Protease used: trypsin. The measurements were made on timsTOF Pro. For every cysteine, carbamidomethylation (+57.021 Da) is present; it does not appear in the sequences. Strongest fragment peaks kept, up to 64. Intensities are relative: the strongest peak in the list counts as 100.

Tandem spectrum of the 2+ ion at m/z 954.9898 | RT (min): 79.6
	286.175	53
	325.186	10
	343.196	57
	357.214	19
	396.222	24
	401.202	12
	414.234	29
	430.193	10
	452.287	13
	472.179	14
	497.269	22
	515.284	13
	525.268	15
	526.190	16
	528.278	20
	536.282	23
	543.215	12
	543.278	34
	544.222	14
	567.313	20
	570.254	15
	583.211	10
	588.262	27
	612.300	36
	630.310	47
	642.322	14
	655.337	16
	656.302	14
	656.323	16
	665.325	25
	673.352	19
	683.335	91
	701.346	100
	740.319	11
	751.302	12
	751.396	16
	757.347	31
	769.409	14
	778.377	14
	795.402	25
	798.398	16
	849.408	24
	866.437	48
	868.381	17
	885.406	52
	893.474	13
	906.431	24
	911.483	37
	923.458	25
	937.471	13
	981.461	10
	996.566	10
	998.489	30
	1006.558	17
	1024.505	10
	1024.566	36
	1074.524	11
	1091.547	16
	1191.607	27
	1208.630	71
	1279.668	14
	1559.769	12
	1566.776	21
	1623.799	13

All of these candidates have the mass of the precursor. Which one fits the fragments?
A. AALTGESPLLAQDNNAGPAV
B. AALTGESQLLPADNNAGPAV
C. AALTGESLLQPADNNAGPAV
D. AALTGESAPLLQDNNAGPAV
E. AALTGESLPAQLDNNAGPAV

D; AALTGESAPLLQDNNAGPAV. Matching b and y ions: 14 for A, 12 for B, 12 for C, 19 for D and 14 for E.

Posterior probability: 0.99
Assignments: 286.175 y3; 343.196 y4; 528.278 y6; 642.322 y7; 757.347 y8; 885.406 y9; 998.489 y10; 1208.630 y12; 1279.668 y13; 357.214 b4; 414.234 b5; 543.278 b6; 630.310 b7; 701.346 b8; 798.398 b9; 911.483 b10; 1024.566 b11; 1566.776 b16; 1623.799 b17; 325.186 y4-H2O; 740.319 y8-NH3; 868.381 y9-NH3; 981.461 y10-NH3; 1191.607 y12-NH3; 396.222 b5-H2O; 525.268 b6-H2O; 612.300 b7-H2O; 683.335 b8-H2O; 893.474 b10-H2O; 1006.558 b11-H2O; 515.284 a6; 673.352 a8; 996.566 a11; 401.202 internal-LTGE; 452.287 internal-PLLQ; 472.179 internal-QDNN; 567.313 internal-PLLQD